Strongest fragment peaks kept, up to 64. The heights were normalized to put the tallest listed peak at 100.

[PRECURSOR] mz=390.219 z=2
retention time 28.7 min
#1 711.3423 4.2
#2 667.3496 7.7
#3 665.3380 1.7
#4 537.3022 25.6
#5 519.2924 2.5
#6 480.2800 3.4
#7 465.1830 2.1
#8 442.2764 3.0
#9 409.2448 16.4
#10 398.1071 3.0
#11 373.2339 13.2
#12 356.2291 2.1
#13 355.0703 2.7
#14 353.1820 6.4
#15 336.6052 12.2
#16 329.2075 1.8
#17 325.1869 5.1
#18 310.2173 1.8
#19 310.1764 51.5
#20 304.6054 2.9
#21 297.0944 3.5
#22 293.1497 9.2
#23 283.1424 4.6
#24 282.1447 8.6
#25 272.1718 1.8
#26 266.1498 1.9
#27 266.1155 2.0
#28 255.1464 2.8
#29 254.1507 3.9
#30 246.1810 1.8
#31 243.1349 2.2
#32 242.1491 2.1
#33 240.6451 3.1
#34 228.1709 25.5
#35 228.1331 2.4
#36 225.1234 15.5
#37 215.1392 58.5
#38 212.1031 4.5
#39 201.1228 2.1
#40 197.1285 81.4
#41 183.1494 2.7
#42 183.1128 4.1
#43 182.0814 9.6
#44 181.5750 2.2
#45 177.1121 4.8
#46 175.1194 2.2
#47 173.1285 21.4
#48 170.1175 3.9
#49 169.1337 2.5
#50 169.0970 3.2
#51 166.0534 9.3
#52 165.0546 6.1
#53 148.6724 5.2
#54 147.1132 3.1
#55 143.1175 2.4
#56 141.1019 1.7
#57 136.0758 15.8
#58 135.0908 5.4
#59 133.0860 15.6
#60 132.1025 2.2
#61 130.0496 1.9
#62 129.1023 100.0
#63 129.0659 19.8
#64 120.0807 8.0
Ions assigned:
136.0758	immonium Y
182.0814	y1
215.1392	a2
225.1234	b2-H2O
228.1331	int(GAV)
240.6451	y4 2+
242.1491	int(IGA)
243.1349	b2
282.1447	b3-H2O
293.1497	y2-NH3
310.1764	y2
353.1820	b4-H2O
356.2291	int(GAVK)
409.2448	y3
480.2800	y4
537.3022	y5
Proposed peptide: EIGAVKY (prob. 0.99)
Modified residues: none
Calculated mass: 778.4225 Da
Cleavages seen: 5 of 6
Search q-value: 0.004
Protein match: Ras-related C3 botulinum toxin substrate 1 (RAC1, P63000)
Residues: 148-154
Precursor neutral mass: 778.423 Da
Specificity: one end was not made by the enzyme

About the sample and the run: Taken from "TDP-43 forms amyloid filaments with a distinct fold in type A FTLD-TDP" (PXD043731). The sample material stems from Homo sapiens. Sarkosyl-insoluble, pronase-treated TDP-43 filaments dissolved in HFIP, reduced, alkylated, chymotrypsin-digested, STAGE-tip fractionated; nanoLC C18 (HSS T3) on Orbitrap Eclipse, DDA HCD MS2. The sample was digested using chymotrypsin. Fragment spectra were generated by HCD and measured on Orbitrap Eclipse.